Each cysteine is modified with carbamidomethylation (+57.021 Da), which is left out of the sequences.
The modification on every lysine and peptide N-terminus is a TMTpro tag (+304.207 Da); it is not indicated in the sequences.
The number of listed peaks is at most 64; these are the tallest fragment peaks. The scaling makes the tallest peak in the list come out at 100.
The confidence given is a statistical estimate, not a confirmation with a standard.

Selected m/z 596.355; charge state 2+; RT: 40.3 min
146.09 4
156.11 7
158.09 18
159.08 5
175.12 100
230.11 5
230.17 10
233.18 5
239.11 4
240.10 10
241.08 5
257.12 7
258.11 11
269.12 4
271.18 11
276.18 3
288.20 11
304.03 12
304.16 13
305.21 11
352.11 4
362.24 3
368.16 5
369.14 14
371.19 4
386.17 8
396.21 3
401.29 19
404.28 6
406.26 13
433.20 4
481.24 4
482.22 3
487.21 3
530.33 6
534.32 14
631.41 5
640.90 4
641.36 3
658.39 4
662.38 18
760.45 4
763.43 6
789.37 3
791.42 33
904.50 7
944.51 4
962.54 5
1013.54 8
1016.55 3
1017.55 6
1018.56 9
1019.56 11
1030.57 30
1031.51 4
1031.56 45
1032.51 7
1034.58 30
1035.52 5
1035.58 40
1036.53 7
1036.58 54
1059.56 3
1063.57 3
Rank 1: TQQEILR [99%]
Chemical formula: C45[13C]7H91N13[15N]2O16
Theoretical neutral mass: 1190.6944 Da
Explained intensity: 40%
Cleavages seen: 6 of 6
Source protein: Lectin, mannose-binding, 1, isoform CRA_a (Lman1, A6IXS2)
Location: 403-409
Taxon: Rattus norvegicus
Neutral mass: 1190.695 Da
Residues the ladder does not order: none
What each peak is: 175.12 = y1; 288.20 = y2; 401.29 = y3; 530.33 = y4; 658.39 = y5; 406.26 = b1; 534.32 = b2; 662.38 = b3; 791.42 = b4; 904.50 = b5; 158.09 = y1-NH3; 271.18 = y2-NH3; 641.36 = y5-NH3; 763.43 = a4; 368.16 = int. QQE-H2O; 371.19 = int. QEI; 386.17 = int. QQE; 305.21 = tag ion

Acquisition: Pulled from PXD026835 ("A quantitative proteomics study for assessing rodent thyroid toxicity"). organism=Rattus norvegicus. The peptides come from proteins digested with trypsin. Instrument: Q Exactive HF (fragmentation by HCD).